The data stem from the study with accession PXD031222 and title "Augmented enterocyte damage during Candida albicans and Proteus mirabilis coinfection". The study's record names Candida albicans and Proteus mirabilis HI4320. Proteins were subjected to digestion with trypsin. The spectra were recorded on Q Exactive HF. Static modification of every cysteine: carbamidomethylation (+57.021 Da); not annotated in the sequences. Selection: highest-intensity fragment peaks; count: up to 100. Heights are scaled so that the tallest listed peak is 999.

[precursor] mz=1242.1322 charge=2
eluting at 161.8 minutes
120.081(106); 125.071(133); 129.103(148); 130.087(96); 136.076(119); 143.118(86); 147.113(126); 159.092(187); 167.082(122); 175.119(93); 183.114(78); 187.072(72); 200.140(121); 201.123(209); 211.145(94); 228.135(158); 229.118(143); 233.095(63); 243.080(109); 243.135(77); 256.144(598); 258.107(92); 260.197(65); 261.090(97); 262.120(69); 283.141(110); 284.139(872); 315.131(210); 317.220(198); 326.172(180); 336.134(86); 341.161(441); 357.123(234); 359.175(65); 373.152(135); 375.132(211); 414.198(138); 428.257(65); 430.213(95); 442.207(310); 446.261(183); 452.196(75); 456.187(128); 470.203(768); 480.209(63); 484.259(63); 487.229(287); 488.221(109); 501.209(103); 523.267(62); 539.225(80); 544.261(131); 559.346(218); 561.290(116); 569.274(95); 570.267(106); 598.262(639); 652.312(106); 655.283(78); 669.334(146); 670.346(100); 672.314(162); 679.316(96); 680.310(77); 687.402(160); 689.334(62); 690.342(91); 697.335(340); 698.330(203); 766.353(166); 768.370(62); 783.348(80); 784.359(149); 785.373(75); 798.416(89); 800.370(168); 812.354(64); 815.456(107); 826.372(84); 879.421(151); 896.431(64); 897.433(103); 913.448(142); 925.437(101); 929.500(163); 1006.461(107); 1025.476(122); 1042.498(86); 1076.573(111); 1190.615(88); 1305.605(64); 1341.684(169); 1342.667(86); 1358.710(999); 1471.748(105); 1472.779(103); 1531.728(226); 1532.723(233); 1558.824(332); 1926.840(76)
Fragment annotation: 147.11 (y1) | 260.20 (y2) | 317.22 (y3) | 446.26 (y4) | 559.35 (y5) | 687.40 (y6) | 815.46 (y7) | 929.50 (y8) | 1076.57 (y9) | 1190.62 (y10) | 1358.71 (y12) | 1558.82 (y14) | 229.12 (b2) | 326.17 (b3) | 569.27 (b5) | 826.37 (b7) | 925.44 (b8) | 129.10 (y1-H2O) | 130.09 (y1-NH3) | 1341.68 (y12-NH3) | 680.31 (b6-H2O) | 201.12 (a2) | 283.14 (int(PAN)) | 315.13 (int(GEQ)) | 341.16 (int(PWG)) | 373.15 (int(WGE)) | 414.20 (int(GEQV)) | 470.20 (int(PWGE)) | 501.21 (int(WGEQ)) | 598.26 (int(PWGEQ)) | 672.31 (int(PANFNQ)) | 697.34 (int(PWGEQV)) | 120.08 (Imm-F) | 159.09 (Imm-W)
Best candidate: DLPWGEQVSLPANFNQQLEGIK
Est. probability: 98%
Could also be: -
Modified residues: none; Formula: C112H171N29O35; Monoisotopic mass: 2482.2492 Da; Intensity explained: 46%; Bond coverage: 16 of 21; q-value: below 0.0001; Protein match: Lipoprotein (PMI1172, B4EVV9); Taxon: Proteus mirabilis; Neutral mass: 2482.250 Da
Likely interfering peptide: EMNIADYDPELWNAMEGEVTR (2+), giving 175.12 (y1) | 261.09 (b2) | 375.13 (b3) | 488.22 (b4) | 690.34 (y6) | 1006.46 (y9) | 1531.73 (y13)